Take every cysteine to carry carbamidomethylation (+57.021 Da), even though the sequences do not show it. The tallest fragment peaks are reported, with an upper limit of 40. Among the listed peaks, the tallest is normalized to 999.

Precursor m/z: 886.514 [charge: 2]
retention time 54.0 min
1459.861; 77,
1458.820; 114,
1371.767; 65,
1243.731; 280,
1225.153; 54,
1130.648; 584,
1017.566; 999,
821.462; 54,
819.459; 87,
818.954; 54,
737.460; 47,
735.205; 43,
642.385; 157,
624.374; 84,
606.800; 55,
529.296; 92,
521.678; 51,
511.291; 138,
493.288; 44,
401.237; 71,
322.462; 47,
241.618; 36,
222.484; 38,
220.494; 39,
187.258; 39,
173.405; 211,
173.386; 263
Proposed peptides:
#1 LSLSQILPVIEN(deam)FGLK (75%)
Neutral mass: 1771.013 Da
Peaks accounted for:
- y9, 1017.566
- y10, 1130.648
- y11, 1243.731
- y12, 1371.767
- y13, 1458.820
- b4, 401.237
- b5, 529.296
- b6, 642.385
- y15-NH3^2, 821.462
- b5-H2O, 511.291
- b6-H2O, 624.374
- b7-H2O, 737.460

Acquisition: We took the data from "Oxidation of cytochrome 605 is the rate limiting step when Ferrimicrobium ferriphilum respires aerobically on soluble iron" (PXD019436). Source organism: Ferrimicrobium acidiphilum DSM 19497. Sample conditions: run type: fraction series; strain: DSM 19497; material: cells; fraction: basic reverse phase fraction 06. Enzyme used for proteolysis: trypsin. Fragmentation was carried out by HCD, with Orbitrap Fusion as the instrument.